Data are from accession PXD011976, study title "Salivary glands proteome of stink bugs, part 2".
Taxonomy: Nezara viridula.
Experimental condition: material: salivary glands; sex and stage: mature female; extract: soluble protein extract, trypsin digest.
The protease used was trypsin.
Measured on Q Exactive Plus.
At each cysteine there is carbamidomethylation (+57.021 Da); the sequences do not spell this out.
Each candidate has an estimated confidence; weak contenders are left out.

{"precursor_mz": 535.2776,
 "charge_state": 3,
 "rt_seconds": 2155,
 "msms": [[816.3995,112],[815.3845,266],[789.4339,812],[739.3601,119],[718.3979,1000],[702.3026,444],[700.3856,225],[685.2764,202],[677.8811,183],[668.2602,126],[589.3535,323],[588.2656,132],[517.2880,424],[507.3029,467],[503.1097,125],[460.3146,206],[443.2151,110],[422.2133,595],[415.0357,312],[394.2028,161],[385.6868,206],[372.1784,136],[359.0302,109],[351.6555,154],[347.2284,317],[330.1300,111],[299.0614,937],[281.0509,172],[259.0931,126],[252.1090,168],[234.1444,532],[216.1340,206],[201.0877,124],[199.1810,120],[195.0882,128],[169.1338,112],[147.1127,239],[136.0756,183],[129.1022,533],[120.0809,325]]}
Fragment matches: 147.1127 = y1, 234.1444 = y2, 347.2284 = y3, 460.3146 = y4, 589.3535 = y5, 718.3979 = y6, 789.4339 = y7, 216.1340 = b2, 588.2656 = b5, 702.3026 = b6, 351.6555 = b6²⁺, 815.3845 = b7, 129.1022 = y1-H2O, 700.3856 = y6-H2O, 685.2764 = b6-NH3, 201.0877 = int AE, 259.0931 = int EE, 330.1300 = int AEE, 372.1784 = int EEL, 443.2151 = int LAEE
Call: SKENENLAEELLSK [0.99]
Modifications: none; Elemental formula: C67H114N18O27; Precursor error: +0.6 ppm; Share of listed intensity explained: 55%; Bond coverage: 10 of 13; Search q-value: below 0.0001; Species: Nezara viridula; Residues the ladder does not order: S1-K2, E3-E5